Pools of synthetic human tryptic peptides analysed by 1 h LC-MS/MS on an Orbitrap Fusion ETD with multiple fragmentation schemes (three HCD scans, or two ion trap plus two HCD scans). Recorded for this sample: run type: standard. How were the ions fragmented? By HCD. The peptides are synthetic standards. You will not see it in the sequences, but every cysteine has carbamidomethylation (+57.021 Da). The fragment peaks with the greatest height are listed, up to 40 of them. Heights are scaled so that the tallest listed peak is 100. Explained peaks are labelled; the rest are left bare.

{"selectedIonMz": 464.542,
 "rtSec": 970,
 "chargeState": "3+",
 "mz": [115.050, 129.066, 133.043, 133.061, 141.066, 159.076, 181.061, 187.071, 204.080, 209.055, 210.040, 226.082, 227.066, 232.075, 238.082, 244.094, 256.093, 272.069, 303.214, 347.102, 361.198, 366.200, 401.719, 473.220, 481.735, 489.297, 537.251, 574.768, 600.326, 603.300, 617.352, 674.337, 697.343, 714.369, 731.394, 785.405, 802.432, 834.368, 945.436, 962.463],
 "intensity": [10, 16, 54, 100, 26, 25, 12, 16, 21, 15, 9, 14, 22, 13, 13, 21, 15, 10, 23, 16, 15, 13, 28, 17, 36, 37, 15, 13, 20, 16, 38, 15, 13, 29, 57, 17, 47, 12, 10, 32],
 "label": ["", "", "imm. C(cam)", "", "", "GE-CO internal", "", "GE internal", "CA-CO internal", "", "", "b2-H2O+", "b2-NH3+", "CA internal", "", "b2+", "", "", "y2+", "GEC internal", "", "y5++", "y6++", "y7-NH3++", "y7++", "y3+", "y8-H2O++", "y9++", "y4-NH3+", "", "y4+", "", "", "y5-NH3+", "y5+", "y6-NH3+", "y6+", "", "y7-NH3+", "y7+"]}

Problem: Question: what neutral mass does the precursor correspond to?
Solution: Subtract 1.00728 from the m/z and multiply the result by 3: 1390.604 Da.

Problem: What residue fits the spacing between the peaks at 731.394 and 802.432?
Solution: Difference 71.038, in line with alanine (A) (residue mass 71.037).

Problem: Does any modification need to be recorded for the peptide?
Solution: No, none to report.

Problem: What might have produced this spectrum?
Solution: DQGECANQWRK
Estimated confidence: confident
Runners-up: n/a

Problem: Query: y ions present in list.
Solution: y2, y3, y4, y5, y6, y7 and y9.

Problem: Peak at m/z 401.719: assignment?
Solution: The peak at m/z 401.719 is assigned to y6++, which represents the last 6 residues (ANQWRK), charge 2+.